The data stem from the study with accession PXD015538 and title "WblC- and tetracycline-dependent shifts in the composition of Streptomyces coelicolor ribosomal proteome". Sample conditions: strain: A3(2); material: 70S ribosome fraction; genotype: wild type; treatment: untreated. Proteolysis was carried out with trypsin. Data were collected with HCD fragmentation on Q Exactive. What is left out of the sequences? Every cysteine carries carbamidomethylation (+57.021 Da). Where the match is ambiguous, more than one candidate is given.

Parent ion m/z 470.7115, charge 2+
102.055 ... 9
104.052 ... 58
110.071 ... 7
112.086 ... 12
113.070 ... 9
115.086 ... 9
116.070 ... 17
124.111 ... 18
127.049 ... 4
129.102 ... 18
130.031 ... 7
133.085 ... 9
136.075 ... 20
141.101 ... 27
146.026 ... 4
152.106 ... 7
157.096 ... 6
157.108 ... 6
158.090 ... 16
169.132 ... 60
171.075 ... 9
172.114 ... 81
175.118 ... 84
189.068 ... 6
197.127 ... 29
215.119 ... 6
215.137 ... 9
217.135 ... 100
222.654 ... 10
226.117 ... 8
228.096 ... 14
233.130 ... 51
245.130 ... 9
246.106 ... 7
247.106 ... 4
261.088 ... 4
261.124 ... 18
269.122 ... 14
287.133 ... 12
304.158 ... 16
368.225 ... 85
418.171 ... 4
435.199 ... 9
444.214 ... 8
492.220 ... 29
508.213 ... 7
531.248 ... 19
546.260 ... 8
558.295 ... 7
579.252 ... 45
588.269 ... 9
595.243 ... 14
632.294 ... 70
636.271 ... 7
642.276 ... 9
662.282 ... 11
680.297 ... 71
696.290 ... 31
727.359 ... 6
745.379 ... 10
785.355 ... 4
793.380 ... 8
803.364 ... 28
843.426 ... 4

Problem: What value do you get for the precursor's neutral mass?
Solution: 939.408 Da. Working: subtract the proton mass 1.00728 from the m/z, then multiply by 2.

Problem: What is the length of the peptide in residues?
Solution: It contains 8 residues.

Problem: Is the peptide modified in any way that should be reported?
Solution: Yes, it is modified: oxidation on M1.

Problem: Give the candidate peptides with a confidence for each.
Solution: M(+15.99)LTSGMER (prob. 0.99)

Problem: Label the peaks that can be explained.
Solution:
102.055 immonium E
104.052 immonium M
112.086 immonium R-NH3
157.108 y1-H2O
158.090 y1-NH3
175.118 y1
197.127 b2-CH4SO
228.096 TSG-H2O internal
233.130 a2
246.106 TSG internal
261.124 b2
287.133 y2-NH3
304.158 y2
418.171 y3-NH3
435.199 y3
492.220 y4
579.252 y5
662.282 y6-H2O
680.297 y6
793.380 y7

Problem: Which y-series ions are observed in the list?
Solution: y1, y2, y3, y4, y5, y6 and y7.

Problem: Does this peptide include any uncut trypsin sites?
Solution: Zero.

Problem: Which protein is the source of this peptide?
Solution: Small ribosomal subunit protein uS3 (rpsC, Q9L0D4), residues 41 to 48.

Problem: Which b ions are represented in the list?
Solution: b2.